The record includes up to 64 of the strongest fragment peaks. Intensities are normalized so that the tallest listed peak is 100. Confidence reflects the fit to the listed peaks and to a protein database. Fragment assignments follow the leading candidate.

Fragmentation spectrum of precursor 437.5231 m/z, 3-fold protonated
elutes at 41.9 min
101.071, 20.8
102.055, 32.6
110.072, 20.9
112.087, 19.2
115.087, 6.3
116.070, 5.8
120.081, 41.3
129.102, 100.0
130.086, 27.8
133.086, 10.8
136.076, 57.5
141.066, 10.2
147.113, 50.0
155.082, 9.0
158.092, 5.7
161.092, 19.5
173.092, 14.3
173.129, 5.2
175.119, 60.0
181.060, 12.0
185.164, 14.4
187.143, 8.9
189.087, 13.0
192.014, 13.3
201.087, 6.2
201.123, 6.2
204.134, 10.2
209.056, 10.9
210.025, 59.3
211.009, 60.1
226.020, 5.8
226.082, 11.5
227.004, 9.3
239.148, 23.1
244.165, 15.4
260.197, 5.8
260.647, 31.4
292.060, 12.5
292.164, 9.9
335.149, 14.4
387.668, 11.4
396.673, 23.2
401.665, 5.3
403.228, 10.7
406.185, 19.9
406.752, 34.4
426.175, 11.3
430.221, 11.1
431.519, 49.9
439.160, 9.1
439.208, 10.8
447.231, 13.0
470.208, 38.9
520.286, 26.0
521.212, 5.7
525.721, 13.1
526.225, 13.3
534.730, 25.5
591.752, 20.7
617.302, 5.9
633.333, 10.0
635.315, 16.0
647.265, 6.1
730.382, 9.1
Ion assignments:
175.119 y1 +R
335.149 y2 +C[+57.0215]
406.185 y3 +A
521.212 y4 +D
396.673 y6++ +RD
470.208 y7++ +F
534.730 y8++ +E
591.752 y9++ +N
158.092 y1-NH3
387.668 y6-H2O++
525.721 y8-H2O++
226.082 b2-NH3
101.071 a1
431.519 precursor-H2O+++
102.055 immonium E
112.087 immonium R-NH3
120.081 immonium F
526.225 y8-H2O++ M+1
Suggested sequence: QNEFRDDAC[+57.0215]R
Certainty: 99%
Precursor error: +0.4 ppm | Intensity explained: 34% | Bonds covered: 8 of 9 | From protein: Small ribosomal subunit protein mS37 (CHCHD1, Q96BP2)

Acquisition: The sample under study is from Homo sapiens. Experimental condition: strain: primary erythroid progenitor (CFU-E) cells; material: whole cell lysate; clinical group: healthy donor; treatment: unstimulated, growth factor deprived; method: label-free LC-MS/MS, Q Exactive. The peptides result from digestion with trypsin. Fragmentation used: HCD.